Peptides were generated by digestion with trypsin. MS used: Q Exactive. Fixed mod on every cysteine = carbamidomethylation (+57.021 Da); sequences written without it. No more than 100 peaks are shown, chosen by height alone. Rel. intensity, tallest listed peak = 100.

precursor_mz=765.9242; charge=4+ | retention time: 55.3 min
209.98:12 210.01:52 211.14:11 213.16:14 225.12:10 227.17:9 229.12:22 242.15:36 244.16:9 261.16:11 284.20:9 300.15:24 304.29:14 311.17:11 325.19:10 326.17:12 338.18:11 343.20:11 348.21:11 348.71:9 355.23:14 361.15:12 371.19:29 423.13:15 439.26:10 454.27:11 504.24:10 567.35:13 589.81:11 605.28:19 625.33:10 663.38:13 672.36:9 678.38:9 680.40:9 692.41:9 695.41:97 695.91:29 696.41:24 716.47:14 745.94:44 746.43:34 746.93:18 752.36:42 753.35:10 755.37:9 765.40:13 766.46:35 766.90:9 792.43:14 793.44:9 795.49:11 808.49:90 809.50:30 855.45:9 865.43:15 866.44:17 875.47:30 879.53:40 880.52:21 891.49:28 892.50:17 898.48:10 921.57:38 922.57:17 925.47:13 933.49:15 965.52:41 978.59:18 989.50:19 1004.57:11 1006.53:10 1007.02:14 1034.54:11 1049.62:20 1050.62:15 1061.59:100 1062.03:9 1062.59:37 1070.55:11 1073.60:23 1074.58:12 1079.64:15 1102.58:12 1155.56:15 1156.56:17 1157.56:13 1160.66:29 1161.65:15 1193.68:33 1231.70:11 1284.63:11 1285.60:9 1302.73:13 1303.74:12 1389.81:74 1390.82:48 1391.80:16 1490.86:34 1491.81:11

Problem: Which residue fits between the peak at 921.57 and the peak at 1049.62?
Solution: The residue matching the gap of 128.05 is glutamine (Q), residue mass 128.06.

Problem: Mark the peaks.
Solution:
716.47: y7
879.53: y8
978.59: y9
1079.64: y10
1193.68: y11
1389.81: y13
1490.86: y14
745.94: y14(2+)
875.47: y16(2+)
1006.53: y18(2+)
1070.55: y19(2+)
454.27: b4
567.35: b5
695.41: b6
348.21: b6(2+)
808.49: b7
921.57: b8
1049.62: b9
1062.03: y19-17(2+)
678.38: b6-17
242.15: int. LAG
311.17: int. PVN
326.17: int. PEV
355.23: int. LQL
423.13: int. FDC
439.26: int. PEVL
504.24: int. LQFD
680.40: int. PEVLQL
348.71: b6(2+)+i
696.41: b6+i
746.43: y14(2+)+i
746.93: y14(2+)+2i
922.57: b8+i
1007.02: y18(2+)+i
1050.62: b9+i
1390.82: y13+i

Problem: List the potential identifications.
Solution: KPEVLQLLQFDCVTPVNTVYSLLAGKK (high)

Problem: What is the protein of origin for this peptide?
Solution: Putative adenylosuccinate lyase (TGGT1_277760, S7W8K0), residues 282 to 308.